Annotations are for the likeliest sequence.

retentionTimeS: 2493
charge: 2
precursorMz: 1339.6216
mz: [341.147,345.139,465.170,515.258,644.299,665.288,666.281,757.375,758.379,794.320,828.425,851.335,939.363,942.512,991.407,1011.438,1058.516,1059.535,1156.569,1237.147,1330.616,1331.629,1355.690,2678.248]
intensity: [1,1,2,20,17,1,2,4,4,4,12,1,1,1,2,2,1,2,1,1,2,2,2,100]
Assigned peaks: 515.258 is y4, 644.299 is y5 +E, 757.375 is y6 +L, 828.425 is y7 +A, 1355.690 is y12, 465.170 is b4, 665.288 is b6 +VT, 794.320 is b7 +E, 851.335 is b8 +G, 991.407 is b10-18, 1330.616 is precursor-18^2, 2678.248 is precursor, 341.147 is internal-EPN, 345.139 is internal-EGSA
Sequence: DGYEVTEGSASLNGEDLLALEPNER (90%)
Modifications: none | Share of listed intensity explained: 91% | Bond coverage: 9 of 24 | Protein match: ATP-dependent transporter SufC (sufC, A0A0H3C8K7) | Organism: Caulobacter vibrioides | Measured neutral mass: 2677.229 Da

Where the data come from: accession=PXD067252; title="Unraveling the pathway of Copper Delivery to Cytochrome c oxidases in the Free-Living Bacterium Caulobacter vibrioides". Organism of origin: Caulobacter vibrioides NA1000. Experimental condition: strain: NA1000; material: whole cells. The proteins underwent trypsin digestion. The mass spectrometer used for acquisition was timsTOF Pro.